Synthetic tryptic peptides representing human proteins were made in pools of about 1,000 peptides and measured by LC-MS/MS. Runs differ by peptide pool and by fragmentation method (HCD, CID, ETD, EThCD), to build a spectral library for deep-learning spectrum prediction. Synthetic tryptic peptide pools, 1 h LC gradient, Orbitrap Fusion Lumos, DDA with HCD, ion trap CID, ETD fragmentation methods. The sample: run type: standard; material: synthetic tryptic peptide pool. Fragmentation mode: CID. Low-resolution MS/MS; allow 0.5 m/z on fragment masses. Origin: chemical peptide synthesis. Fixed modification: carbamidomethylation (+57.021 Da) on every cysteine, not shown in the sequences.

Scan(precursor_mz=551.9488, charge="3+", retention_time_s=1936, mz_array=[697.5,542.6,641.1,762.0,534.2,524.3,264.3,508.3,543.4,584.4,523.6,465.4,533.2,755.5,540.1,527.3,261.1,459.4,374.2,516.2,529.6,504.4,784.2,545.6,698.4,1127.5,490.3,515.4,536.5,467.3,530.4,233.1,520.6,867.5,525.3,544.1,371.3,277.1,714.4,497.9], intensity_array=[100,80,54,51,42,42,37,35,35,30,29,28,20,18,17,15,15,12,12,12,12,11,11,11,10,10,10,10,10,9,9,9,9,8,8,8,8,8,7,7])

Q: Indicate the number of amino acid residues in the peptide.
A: The peptide has 13 residues.

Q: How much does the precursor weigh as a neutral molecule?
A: The neutral mass is 1652.825 Da, from (m/z − 1.00728) × 3.

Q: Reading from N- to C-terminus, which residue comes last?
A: Arginine [R].

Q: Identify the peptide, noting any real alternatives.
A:
1. MELLCHEVDPVRR [99%]

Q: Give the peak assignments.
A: {"y11 2+": 697.5, "y10 2+": 641.1, "y12 2+": 762.0, "y4 2+": 264.3, "y12 3+": 508.3, "y9 2+": 584.4, "y11 3+": 465.4, "y4": 527.3, "b2": 261.1, "b3": 374.2, "y8 2+": 504.4, "b6": 784.2, "b9": 1127.5, "a2": 233.1, "y6 2+": 371.3, "b8-H2O 2+": 497.9}

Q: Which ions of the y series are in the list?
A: y4, y6, y8, y9, y10, y11 and y12.

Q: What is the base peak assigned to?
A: m/z 697.5 is labelled y11 2+, which refers to the last 11 residues (LLCHEVDPVRR), charge 2+.